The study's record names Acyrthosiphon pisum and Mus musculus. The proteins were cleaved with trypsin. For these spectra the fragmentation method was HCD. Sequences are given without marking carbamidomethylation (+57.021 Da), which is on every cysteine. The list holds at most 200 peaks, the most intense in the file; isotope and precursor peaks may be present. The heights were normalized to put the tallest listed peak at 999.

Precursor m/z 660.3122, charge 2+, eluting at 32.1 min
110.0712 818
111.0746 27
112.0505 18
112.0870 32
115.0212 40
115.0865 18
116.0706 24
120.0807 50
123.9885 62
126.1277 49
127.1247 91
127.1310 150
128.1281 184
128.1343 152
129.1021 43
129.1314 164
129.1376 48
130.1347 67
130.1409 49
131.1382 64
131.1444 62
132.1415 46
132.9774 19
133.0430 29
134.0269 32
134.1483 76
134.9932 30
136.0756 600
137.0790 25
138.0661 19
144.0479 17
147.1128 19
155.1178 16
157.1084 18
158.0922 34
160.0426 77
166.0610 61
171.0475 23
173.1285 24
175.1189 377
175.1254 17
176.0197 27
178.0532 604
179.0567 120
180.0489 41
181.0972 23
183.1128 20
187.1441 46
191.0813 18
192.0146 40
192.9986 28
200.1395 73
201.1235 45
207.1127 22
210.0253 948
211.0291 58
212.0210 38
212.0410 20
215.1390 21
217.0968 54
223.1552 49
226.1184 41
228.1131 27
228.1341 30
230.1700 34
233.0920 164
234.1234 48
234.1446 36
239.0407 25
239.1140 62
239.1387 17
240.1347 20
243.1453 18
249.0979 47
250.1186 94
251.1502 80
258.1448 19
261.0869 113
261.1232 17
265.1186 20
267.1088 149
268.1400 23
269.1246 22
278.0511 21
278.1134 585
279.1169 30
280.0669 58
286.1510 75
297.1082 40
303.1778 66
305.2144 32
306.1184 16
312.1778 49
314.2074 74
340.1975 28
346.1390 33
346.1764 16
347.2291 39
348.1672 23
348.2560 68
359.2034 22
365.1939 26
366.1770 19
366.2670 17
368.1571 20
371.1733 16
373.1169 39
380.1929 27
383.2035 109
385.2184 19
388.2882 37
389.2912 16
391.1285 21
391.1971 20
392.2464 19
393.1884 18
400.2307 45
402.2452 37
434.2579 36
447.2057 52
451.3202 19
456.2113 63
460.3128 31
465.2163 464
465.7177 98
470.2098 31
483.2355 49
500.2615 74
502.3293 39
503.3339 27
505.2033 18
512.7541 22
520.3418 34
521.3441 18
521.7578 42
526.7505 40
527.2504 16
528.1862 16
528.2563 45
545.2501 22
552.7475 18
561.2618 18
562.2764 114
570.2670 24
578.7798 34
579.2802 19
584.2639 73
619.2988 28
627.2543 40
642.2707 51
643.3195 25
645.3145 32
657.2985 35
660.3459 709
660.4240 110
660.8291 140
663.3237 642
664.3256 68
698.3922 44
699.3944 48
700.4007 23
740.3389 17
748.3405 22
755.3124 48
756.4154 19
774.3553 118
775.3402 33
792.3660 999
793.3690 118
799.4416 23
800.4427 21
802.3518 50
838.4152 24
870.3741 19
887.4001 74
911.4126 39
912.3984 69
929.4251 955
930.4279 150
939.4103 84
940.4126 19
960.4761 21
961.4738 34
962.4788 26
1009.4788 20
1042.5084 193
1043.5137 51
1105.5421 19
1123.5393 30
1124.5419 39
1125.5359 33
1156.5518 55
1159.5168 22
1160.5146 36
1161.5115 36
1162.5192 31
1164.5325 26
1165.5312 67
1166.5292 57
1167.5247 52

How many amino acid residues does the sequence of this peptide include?
The peptide has 10 residues.

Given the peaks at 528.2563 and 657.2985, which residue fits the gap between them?
A residue mass of 129.0426, that of glutamate (E), matches the observed gap of 129.0422.

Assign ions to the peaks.
y6 = 792.3660, y7 = 929.4251, imm(H) = 110.0712, y5 = 663.3237, imm(Y) = 136.0756, b2 = 278.1134, y7^2 = 465.2163, y1 = 175.1189, y8 = 1042.5084, y7 M+1 = 930.4279, int HE = 267.1088, y6 M+1 = 793.3690, y6-H2O = 774.3553, y4 = 562.2764, b2-NH3 = 261.0869, y7^2 M+1 = 465.7177, a2 = 250.1186, int IH = 251.1502, y2-NH3 = 286.1510, a4 = 500.2615, int NI-CO = 200.1395, y7-NH3 = 912.3984, y5 M+1 = 664.3256, y2 = 303.1778, y7-H2O^2 = 456.2113, int HE-CO = 239.1140, y9 = 1156.5518, y8 M+1 = 1043.5137, int IH-CO = 223.1552, int HE-H2O = 249.0979, b4 = 528.2563, y8^2 = 521.7578, y7-H2O = 911.4126, int ETC-H2O = 373.1169, y3 = 402.2452, b5 = 657.2985, y1-NH3 = 158.0922, y9^2 = 578.7798, y6-NH3 = 775.3402, y5-H2O = 645.3145, imm(R-NH3) = 112.0870, int NI = 228.1341, b2 M+1 = 279.1169, imm(C(cam)) = 133.0430, int IHE = 380.1929, imm(H) M+1 = 111.0746, int NIH = 365.1939, imm(Y) M+1 = 137.0790, y9-NH3^2 = 570.2670, y8-H2O^2 = 512.7541, y4-NH3 = 545.2501, int ETC = 391.1285, int HET = 368.1571, b3 = 391.1971, y9^2 M+1 = 579.2802, y3-NH3 = 385.2184, y1-H2O = 157.1084, b6-H2O = 740.3389, int HETC = 528.1862

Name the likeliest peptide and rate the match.
YNIHETCVQR, confident, 99%

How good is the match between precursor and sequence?
The deviation from the calculated m/z of 660.3117 is +0.8 ppm.